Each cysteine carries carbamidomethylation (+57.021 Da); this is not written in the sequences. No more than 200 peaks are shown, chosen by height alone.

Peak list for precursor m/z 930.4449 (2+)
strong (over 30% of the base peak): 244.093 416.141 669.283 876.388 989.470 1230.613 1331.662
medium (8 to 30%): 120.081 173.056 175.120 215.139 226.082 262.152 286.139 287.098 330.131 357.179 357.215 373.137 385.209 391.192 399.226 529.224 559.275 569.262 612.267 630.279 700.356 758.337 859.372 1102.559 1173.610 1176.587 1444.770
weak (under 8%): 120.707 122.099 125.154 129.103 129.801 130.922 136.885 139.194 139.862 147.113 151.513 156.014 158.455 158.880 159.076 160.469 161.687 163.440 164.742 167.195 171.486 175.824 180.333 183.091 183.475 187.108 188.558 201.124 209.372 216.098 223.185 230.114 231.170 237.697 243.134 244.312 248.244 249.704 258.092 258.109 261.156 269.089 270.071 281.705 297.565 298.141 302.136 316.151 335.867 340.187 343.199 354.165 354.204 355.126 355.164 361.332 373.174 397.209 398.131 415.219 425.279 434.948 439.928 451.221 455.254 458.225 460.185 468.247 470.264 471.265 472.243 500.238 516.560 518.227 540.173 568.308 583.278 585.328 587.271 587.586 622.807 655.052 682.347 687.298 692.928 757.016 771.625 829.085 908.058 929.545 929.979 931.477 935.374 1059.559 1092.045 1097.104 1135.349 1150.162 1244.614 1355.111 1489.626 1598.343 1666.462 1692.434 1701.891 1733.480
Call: (+43.01)-ENEITGALLPCLDESR - confident, 99%
PTMs: carbamylation on the N-terminus; Molecular formula: C76H126N22O30S; Calculated monoisotopic mass: 1858.8731 Da; Species: Homo sapiens; Residues the ladder does not order: P10-D13
Ions assigned: 876.388 y7, 416.141 b3, 1331.662 y12, 244.093 int(NE), 1230.613 y11, 989.470 y8, 669.283 b6-H2O, 529.224 b4, 287.098 b2, 1102.559 y9, 391.192 y3, 173.056 b1, 226.082 int(NE-H2O), 262.152 y2, 630.279 b5, 1173.610 y10, 758.337 b7, 859.372 y7-NH3, 175.120 y1, 357.179 int(NEI), 612.267 b5-H2O, 215.139 int(IT), 216.098 int(NE-CO), 458.225 int(NEIT), 258.092 int(PC), 687.298 b6, 343.199 int(ITGA), 230.114 int(TGA), 159.076 int(TG), 398.131 b3-H2O, 243.134 int(EI), 269.089 b2-H2O, 270.071 b2-NH3

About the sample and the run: Species of origin: Homo sapiens. Recorded for this sample: clinical group: histologically normal; time: adult; material: monocytes; extract: basic reversed-phase peptide fractionation; method: basic reversed-phase fractionation, LTQ Orbitrap Elite; fraction: 08. The protease used was trypsin. The method of fragmentation was HCD.